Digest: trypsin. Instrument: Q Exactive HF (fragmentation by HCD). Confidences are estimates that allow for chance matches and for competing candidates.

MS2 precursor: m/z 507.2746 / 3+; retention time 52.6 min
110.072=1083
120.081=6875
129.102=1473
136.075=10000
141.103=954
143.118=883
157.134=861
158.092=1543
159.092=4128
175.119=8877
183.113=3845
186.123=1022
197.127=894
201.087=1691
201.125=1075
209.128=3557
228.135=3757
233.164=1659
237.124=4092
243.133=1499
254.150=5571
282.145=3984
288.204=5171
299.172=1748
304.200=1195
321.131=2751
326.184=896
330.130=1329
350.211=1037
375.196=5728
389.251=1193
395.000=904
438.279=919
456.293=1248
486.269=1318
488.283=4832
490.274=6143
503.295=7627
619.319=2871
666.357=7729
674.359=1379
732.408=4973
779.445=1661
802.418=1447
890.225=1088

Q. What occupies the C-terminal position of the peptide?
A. Arginine [R].

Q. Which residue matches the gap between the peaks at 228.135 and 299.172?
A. Measured gap 71.037 versus residue mass 71.037: a match to alanine (A).

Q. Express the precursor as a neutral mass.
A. (m/z − 1.00728) × 3 = 1518.802 Da.

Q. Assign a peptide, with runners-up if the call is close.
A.
#1 VQALAEELYNTLR: 0.99

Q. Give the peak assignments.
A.
* 175.119 = y1
* 288.204 = y2
* 389.251 = y3
* 503.295 = y4
* 666.357 = y5
* 779.445 = y6
* 228.135 = b2
* 299.172 = b3
* 158.092 = y1-NH3
* 186.123 = y3-H2O++
* 486.269 = y4-NH3
* 282.145 = b3-NH3
* 201.087 = int. AE
* 243.133 = int. EL
* 330.130 = int. AEE
* 136.075 = immonium Y